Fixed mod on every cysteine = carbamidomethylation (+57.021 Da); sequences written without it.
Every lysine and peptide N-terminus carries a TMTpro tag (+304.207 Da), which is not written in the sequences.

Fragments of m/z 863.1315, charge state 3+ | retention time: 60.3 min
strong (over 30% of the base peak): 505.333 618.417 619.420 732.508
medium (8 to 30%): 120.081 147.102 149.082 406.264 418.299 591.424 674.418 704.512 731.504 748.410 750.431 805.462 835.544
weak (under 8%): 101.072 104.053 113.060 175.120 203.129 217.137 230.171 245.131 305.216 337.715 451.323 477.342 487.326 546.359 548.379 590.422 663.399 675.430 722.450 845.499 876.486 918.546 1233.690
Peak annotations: 175.120 = y1 +R | 748.410 = y6 | 876.486 = y7 +Q | 1233.690 = y10 +PFL | 418.299 = b1 +L | 546.359 = b2 +Q | 674.418 = b3 +Q | 805.462 = b4 +M | 918.546 = b5 +L | 101.072 = Imm-Q | 104.053 = Imm-M | 120.081 = Imm-F | 305.216 = cleaved tag
ID: LQQMLFSDSPFLQGFLQQR - almost certain, 99%
Chemical formula: C112[13C]7H184N28[15N]2O32S
Monoisotopic mass: 2586.3589 Da
Error: +5.3 ppm
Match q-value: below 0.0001
Protein: Protein Aster-A (Gramd1a, Q8VEF1)
Protein positions: 385-403
Order taken from the database: F6-S9, P10-L12, G14-Q18

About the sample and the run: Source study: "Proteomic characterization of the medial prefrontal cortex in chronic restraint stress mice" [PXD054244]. The sample is from Mus musculus. For digestion, trypsin was used. The peptides were measured on Orbitrap Fusion Lumos.